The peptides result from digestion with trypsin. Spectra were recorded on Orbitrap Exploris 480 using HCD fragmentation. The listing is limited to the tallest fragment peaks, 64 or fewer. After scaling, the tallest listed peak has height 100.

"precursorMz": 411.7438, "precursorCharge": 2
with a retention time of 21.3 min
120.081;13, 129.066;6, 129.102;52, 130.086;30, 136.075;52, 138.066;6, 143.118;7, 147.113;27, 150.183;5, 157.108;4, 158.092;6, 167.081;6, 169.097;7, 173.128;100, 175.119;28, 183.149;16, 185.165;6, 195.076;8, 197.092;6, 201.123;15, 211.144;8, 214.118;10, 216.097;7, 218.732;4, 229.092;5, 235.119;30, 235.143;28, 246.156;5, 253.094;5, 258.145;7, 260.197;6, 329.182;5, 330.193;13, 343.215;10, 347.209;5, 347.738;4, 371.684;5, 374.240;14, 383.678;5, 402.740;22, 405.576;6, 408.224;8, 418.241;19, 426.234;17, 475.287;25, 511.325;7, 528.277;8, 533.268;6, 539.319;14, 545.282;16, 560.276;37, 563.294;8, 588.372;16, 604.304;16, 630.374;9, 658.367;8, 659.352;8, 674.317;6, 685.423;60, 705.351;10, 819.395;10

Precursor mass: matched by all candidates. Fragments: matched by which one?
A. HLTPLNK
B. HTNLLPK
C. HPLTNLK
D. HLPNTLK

C, sequence HPLTNLK.

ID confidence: 0.99
Ions assigned:
685.423 y6
129.102 y1-H2O
130.086 y1-NH3
235.119 b2
147.113 y1
475.287 y4
402.740 precursor-H2O^2+
426.234 int(PLTN)
588.372 y5
545.282 b5-H2O
374.240 y3
539.319 int(PLTNL)
330.193 b3-H2O
343.215 y6^2+
563.294 b5
659.352 b6-NH3
658.367 b6-H2O
260.197 y2
329.182 int(LTN)